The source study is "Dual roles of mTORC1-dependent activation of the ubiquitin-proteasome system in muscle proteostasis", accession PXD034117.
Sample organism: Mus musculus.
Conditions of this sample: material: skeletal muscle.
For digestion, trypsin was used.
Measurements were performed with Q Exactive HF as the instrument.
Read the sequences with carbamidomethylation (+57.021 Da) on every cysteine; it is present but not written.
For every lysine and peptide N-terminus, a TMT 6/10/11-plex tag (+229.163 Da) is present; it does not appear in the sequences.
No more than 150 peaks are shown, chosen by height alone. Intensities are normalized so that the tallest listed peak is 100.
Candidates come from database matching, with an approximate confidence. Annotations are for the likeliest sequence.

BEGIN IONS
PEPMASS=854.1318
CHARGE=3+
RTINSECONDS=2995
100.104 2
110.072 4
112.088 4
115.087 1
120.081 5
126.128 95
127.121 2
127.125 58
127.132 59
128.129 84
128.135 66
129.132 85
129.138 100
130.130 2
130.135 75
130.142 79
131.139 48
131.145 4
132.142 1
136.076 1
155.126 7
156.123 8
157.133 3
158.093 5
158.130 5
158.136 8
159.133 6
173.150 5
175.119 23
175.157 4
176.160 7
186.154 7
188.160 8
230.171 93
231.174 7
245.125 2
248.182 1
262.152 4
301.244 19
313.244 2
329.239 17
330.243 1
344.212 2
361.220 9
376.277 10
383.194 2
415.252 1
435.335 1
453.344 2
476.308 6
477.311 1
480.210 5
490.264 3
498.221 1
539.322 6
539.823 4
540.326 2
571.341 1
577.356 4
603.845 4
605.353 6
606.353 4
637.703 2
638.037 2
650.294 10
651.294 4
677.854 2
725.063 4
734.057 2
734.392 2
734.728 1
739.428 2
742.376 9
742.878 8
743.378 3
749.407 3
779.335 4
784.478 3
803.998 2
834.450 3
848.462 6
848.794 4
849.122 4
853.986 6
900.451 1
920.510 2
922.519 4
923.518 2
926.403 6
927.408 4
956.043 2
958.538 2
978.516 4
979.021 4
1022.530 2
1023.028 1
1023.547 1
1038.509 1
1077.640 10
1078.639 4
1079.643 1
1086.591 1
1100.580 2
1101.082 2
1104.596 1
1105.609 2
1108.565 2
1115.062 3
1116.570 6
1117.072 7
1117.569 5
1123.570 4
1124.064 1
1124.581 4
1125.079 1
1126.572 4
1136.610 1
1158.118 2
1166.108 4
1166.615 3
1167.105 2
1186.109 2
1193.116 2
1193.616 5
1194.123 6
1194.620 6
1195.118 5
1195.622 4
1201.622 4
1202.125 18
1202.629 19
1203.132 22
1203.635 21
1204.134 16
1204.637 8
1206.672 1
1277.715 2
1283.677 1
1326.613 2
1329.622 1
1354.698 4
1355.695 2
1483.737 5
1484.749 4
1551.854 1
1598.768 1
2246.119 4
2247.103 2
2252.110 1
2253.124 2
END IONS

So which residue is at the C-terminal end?
Arginine, i.e. R.

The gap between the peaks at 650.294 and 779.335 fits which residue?
gap=129.041; residue=glutamate (E); residue mass=129.043

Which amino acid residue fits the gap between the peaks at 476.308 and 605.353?
Between the peaks lies a gap of 129.045, matching glutamate (E), for which the residue mass is 129.043.

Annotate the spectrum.
129.138 reporter; 126.128 reporter; 230.171 whole tag; 129.132 reporter; 128.129 reporter; 130.142 reporter; 130.135 reporter; 128.135 reporter; 127.132 reporter; 127.125 reporter; 131.139 reporter; 175.119 y1; 301.244 a1; 329.239 b1; 1077.640 b5; 650.294 y5; 361.220 y3; 742.376 y10(2+); 742.878 y10(2+) M+1; 1117.072 y14(2+) M+1; 231.174 whole tag M+1; 476.308 b2; 605.353 b3; 539.322 b5(2+); 1116.570 y14(2+); 848.462 precursor-NH3(3+); 926.403 y7; 1483.737 y10; 120.081 imm. F; 158.093 y1-NH3; 1117.569 y14(2+) M+2; 849.122 precursor-NH3(3+) M+2; 1078.639 b5 M+1; 927.408 y7 M+1; 539.823 b5(2+) M+1; 262.152 y2; 603.845 b6(2+); 978.516 y12(2+); 606.353 b3 M+1; 112.088 imm. R-NH3; 979.021 y12(2+) M+1; 651.294 y5 M+1; 1484.749 y10 M+1; 577.356 a3; 779.335 y6; 131.145 reporter; 848.794 precursor-NH3(3+) M+1; 1354.698 y9; 743.378 y10(2+) M+2; 490.264 y4; 749.407 FEKD internal; 130.130 reporter; 677.854 y9(2+); 1100.580 b12(2+); 540.326 b5(2+) M+2; 956.043 b10(2+); 1355.695 y9 M+1; 245.125 y2-NH3; 1101.082 b12(2+) M+1; 1277.715 b7; 127.121 reporter; 1206.672 b6; 1079.643 b5 M+2; 132.142 reporter M+1; 1283.677 y8; 477.311 b2 M+1; 1598.768 y11; 330.243 b1 M+1

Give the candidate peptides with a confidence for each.
VFEKDEAKFECEVSR [0.99]

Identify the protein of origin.
Titin (Ttn, A2ASS6), residues 13640 to 13654.